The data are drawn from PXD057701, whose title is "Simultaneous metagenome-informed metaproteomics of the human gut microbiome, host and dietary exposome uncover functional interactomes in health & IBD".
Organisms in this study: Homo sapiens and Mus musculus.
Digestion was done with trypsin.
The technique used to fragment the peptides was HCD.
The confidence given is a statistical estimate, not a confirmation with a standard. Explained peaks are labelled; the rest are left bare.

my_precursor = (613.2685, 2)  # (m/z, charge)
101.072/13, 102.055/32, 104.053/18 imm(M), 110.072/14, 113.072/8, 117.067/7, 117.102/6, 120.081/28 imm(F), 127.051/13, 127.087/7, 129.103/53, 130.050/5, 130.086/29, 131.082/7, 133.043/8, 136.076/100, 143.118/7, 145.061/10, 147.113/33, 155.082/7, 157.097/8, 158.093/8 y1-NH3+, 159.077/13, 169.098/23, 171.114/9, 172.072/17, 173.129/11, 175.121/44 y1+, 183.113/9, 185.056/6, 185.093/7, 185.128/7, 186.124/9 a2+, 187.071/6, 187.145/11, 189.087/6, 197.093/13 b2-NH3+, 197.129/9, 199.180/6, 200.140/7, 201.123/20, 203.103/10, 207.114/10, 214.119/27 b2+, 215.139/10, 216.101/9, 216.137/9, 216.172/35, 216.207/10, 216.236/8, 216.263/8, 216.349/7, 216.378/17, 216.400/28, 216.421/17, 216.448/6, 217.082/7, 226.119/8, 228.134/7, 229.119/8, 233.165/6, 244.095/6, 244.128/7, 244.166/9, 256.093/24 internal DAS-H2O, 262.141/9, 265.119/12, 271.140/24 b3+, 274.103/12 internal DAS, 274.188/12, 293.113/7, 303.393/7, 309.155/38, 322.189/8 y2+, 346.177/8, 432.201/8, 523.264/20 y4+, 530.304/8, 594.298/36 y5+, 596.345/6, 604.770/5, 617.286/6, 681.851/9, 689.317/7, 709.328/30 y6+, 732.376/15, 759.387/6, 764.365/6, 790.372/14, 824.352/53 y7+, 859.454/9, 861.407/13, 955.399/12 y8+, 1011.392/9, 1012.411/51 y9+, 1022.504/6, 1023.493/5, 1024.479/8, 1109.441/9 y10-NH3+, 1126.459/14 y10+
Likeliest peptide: VNGMDDASNFR
Certainty: 99%
Mods: none | Molecular formula: C49H76N16O19S | Monoisotopic mass: 1224.5193 Da | Explained intensity: 30% | Backbone bonds with an ion: 9 of 10 | Source protein: Unconventional myosin-Ia (Myo1a, O88329) | Position in protein: 235-245 | Taxon: Mus musculus | Stretches of unproven order: S8-N9